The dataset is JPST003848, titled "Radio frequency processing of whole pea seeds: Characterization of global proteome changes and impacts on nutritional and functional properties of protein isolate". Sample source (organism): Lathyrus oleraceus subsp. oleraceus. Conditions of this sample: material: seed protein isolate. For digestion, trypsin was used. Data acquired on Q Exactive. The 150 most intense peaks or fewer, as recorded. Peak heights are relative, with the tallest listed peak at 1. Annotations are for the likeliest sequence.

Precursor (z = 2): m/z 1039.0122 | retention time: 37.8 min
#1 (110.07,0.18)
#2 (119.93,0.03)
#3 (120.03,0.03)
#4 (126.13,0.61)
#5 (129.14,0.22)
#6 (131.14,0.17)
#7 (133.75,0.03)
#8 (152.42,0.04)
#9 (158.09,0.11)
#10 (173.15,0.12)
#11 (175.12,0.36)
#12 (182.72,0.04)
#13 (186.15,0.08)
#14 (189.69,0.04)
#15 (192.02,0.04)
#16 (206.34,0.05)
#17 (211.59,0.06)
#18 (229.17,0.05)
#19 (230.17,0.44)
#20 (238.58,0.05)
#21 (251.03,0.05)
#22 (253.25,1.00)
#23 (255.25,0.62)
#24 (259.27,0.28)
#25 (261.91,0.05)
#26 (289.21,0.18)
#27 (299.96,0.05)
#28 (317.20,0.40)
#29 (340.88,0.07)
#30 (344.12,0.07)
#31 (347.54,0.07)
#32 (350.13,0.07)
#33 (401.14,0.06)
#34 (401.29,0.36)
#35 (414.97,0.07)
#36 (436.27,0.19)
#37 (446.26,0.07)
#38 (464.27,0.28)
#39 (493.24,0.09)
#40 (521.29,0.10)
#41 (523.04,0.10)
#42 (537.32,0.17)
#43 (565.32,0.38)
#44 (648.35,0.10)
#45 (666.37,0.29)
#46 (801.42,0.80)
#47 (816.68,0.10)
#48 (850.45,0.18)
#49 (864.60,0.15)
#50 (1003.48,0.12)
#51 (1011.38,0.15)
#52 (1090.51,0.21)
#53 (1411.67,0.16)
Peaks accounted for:
110.07: Imm-H
126.13: reporter ion
129.14: reporter ion
131.14: reporter ion
158.09: y1-NH3
175.12: y1
230.17: whole tag
289.21: a1
317.20: b1
344.12: int GGND
401.29: y3
436.27: a2
446.26: b2-H2O
464.27: b2
493.24: y10-H2O++
537.32: a3
565.32: b3
648.35: b4-H2O
666.37: b4
801.42: y8
850.45: b6
1003.48: y10
1090.51: y11
1411.67: y14
Rank 1: (tmt)-SFTTPSHSSDGGGNDIIR, probability 99%
Modifications: a TMT 6/10/11-plex tag on the N-terminus | Elemental formula: C84[13C]4H138N25[15N]O32 | Error: +1.1 ppm | Backbone bonds with an ion: 10 of 17 | Protein's organism: Pisum sativum | Neutral mass: 2076.010 Da | Stretches of unproven order: P5-S6, S9-D10, G11-D15